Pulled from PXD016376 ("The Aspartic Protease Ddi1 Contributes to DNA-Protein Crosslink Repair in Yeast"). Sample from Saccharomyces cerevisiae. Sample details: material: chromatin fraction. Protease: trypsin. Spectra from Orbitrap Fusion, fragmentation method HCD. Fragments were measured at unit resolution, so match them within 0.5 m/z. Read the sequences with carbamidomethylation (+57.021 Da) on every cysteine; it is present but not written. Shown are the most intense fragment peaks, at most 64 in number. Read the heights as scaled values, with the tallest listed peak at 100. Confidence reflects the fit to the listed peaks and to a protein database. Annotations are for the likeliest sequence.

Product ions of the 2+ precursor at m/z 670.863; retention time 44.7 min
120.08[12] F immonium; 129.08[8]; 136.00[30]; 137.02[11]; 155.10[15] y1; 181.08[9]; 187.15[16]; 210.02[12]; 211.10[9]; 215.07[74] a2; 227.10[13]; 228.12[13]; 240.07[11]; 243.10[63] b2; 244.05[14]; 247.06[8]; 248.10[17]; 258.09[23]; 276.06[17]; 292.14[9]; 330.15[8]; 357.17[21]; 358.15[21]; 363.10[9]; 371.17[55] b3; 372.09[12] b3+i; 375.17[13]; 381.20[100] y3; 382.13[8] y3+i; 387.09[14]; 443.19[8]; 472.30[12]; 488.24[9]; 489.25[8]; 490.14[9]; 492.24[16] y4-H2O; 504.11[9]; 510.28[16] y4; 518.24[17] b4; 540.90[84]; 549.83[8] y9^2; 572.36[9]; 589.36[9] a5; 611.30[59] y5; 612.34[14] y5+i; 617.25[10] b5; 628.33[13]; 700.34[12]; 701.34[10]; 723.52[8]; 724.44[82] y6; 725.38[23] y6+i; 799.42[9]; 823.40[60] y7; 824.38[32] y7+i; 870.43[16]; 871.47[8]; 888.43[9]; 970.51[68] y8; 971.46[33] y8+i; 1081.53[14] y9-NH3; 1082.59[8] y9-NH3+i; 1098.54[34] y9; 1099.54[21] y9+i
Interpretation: IEQFVITEPEK[+8.0142]
Est. probability: 0.99
Competing matches: nothing close
Mods: a heavy SILAC label on K11
Chemical formula: C55[13C]6H97N11[15N]2O20
Monoisotopic mass: 1339.7115 Da
Intensity explained: 62%
Protein's organism: Saccharomyces cerevisiae
Order not fixed by the main ion series: I1-E2, P9-E10